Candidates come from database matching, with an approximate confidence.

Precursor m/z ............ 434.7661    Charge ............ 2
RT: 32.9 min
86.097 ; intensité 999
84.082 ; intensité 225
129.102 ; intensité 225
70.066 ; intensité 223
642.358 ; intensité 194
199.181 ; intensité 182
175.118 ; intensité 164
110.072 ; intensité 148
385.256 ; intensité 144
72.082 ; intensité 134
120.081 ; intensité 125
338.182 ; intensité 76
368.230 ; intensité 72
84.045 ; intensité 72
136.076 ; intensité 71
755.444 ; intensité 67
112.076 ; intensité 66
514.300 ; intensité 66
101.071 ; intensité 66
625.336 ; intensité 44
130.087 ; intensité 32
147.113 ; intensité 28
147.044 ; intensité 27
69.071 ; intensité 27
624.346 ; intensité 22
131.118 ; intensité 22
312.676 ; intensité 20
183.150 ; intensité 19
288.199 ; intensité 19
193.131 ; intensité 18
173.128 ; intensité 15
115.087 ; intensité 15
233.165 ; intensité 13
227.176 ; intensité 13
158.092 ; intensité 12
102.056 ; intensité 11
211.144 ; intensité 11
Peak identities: y1 +R = 175.118, y2 +I = 288.199, y3 +P = 385.256, y4 +E = 514.300, y5 +Q = 642.358, y6 +L = 755.444, b2 +IL = 227.176, y1-17 = 158.092, y3-17 = 368.230, y5-18 = 624.346, y5-17 = 625.336, y5-18^2 = 312.676, a2 = 199.181, int. PI-28 = 183.150, int. PI = 211.144, imm P = 70.066, imm E-18 = 84.045, imm L/I = 86.097, imm Q = 101.071, imm E = 102.056
Shortlist:
  ILQEPIR [75%]
  ILQEPLR [25%]
Mass alone cannot separate the I and L versions.
Precursor neutral mass: 867.518 Da

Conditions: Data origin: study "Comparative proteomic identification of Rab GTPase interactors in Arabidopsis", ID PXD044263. This one is from Arabidopsis thaliana. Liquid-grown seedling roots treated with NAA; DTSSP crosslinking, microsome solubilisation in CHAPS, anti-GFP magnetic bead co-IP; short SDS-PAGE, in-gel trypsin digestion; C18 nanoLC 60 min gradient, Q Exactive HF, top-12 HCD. Recorded for this sample: strain: Col-0; material: roots; treatment: naphthyl acetic acid; dose: 5 µM; time: 3 days after treatment (17 days growth); medium: 0.3x Murashige and Skoog, 1% sucrose, liquid; extract: anti-GFP co-immunoprecipitation of crosslinked microsomes. The peptides result from digestion with trypsin.